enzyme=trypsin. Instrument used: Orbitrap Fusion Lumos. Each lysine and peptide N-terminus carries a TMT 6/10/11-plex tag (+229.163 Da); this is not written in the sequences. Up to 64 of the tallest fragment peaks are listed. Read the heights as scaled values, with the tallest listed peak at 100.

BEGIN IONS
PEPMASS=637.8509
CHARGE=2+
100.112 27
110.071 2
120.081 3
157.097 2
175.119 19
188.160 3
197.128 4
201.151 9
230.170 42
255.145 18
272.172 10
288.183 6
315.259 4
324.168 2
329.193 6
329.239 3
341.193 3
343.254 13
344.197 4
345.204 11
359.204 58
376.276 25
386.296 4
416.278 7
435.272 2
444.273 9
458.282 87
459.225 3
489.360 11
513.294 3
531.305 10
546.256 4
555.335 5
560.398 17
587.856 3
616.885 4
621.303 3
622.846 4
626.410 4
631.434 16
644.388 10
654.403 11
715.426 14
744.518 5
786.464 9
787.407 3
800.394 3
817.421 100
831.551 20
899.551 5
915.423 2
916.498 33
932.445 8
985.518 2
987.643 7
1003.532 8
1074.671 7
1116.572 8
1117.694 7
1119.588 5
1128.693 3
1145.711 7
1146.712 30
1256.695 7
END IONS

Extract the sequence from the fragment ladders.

Precursor m/z = 637.8509, charge = 2+, neutral mass = 1273.687 Da.

From the C-terminus, the y series, with water plus one proton (19.018) as its origin:
y1 175.119: +156.101 = R
y2 272.172: +97.053 = P
y3 359.204: +87.032 = S
y5 621.303: +262.099 = possibly D + F, or M + M
y7 817.421: +196.118 = possibly P + V
y8 932.445: +115.024 = D
The gap from the last y ion to the whole peptide (MH+) is 342.25, which corresponds to L/I with the terminal +229.16

From a start of one proton (1.007), the b ions read from the N-terminal end:
b1 343.254: +342.247 = L/I with the terminal +229.16
b2 458.282: +115.028 = D
b3 555.335: +97.053 = P
b4 654.403: +99.068 = V
b6 916.498: +262.095 = possibly D + F, or M + M
b7 1003.532: +87.034 = S
Delta mass, final b ion to full peptide (MH+ minus water): 253.15 = possibly P + R

These steps get as far as LDPV[gap 262.095]SPR, leaving the gaps open. Any L could be I.

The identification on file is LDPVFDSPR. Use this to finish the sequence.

- FD: calculated 262.095, observed 262.095
Peptide mass: 1273.687 Da (calculated).

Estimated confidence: near certain, 99%
Fragment ions: 120.081 imm(F) | 175.119 y1 | 197.128 internal PV | 230.170 intact tag | 255.145 y2-NH3 | 272.172 y2 | 315.259 a1 | 341.193 y3-H2O | 343.254 b1 | 344.197 internal PVF | 359.204 y3 | 458.282 b2 | 459.225 internal DPVF | 546.256 internal PVFDS | 555.335 b3 | 621.303 y5 | 626.410 a4 | 654.403 b4 | 800.394 y7-NH3 | 817.421 y7 | 915.423 y8-NH3 | 916.498 b6 | 932.445 y8 | 985.518 b7-H2O | 1003.532 b7